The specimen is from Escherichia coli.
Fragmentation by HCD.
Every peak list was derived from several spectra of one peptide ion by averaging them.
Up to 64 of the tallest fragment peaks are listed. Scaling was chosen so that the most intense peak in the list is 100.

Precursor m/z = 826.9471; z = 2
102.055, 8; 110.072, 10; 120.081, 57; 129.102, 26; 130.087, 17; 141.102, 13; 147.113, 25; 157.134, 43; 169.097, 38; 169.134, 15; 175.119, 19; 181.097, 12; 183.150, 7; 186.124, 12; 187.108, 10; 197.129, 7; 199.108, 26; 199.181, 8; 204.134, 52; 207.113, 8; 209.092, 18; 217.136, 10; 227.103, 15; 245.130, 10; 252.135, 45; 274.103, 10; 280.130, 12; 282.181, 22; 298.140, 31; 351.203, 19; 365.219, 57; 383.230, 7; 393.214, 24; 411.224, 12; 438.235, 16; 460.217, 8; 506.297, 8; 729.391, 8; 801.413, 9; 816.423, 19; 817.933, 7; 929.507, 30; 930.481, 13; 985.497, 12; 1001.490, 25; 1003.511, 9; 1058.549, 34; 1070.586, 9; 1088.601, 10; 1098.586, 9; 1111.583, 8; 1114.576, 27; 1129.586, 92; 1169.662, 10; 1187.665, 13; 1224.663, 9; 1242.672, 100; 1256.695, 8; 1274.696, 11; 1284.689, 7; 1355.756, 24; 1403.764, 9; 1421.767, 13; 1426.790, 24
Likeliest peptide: EPAILAEISGIVSFGK with a sodium ion in place of a proton (+21.982 Da); the site is not settled
Match confidence: 99%
Ion assignments:
y1: 169.10
y4: 460.22
y7: 729.39
y8: 816.42
y9: 929.51
y10: 1058.55
y11: 1129.59
y12: 1242.67
y13: 1355.76
y14: 1426.79
b2: 227.10
b3: 298.14
b4: 411.22
y11-H2O: 1111.58
y12-H2O: 1224.66
b2-H2O: 209.09
b3-H2O: 280.13
b4-H2O: 393.21
b5-H2O: 506.30
a1: 102.06
a2: 199.11
a4: 383.23
int(VS): 187.11
int(PAI): 282.18
immonium F: 120.08